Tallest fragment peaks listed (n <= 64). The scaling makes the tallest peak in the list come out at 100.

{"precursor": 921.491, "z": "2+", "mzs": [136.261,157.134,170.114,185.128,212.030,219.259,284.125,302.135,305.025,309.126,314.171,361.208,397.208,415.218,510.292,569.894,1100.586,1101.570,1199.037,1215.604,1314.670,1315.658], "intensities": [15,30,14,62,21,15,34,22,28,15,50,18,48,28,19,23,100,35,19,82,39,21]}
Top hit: LAETLVDPETGEILAE(me)K 0.35
Ion assignments: a2 157.134, b2 185.128, int(AET-H2O) 284.125, int(AET) 302.135, b3 314.171, y3 361.208, b4-H2O 397.208, b4 415.218, b5-H2O 510.292, y10 1100.586, y11 1215.604, y12 1314.670

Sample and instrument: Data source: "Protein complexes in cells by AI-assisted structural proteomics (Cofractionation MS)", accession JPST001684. The origin of the sample is Bacillus subtilis subsp. subtilis str. 168. The sample: strain: 168. Digestion of the proteins employed trypsin. Instrument of acquisition: Q Exactive.